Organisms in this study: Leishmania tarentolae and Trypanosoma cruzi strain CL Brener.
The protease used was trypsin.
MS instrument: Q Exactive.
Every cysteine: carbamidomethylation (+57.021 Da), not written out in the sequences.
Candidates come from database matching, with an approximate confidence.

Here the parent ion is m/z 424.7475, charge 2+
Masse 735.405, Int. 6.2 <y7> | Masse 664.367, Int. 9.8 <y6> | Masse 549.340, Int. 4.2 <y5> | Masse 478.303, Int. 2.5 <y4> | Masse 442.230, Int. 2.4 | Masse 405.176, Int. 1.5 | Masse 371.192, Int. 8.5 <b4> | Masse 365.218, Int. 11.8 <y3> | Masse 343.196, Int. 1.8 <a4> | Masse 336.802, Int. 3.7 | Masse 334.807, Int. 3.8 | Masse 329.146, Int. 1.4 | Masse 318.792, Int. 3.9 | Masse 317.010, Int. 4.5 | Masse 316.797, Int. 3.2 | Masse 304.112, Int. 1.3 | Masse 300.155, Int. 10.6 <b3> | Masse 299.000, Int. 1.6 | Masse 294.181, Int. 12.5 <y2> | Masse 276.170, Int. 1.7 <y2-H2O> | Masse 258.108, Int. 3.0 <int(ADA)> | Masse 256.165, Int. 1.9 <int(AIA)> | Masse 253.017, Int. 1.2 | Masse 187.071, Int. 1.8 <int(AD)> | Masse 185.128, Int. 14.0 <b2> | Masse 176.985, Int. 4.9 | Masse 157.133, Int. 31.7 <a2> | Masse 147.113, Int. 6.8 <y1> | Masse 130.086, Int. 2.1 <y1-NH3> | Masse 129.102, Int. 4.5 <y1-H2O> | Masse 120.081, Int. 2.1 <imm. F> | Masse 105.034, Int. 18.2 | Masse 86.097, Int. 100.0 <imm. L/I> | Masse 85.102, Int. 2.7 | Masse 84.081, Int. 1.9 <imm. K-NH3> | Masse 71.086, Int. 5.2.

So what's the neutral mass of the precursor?
The m/z less the proton mass (1.00728), all multiplied by 2, is 847.480 Da.

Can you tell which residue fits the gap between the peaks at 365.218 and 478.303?
The match is leucine or isoleucine (L/I): gap 113.085, residue mass 113.084.

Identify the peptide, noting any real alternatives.
1. LADAIAFK - 99%

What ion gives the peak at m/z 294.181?
It is y2 at m/z 294.181: the last 2 residues (FK), charge 1+.

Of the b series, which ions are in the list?
b2, b3 and b4.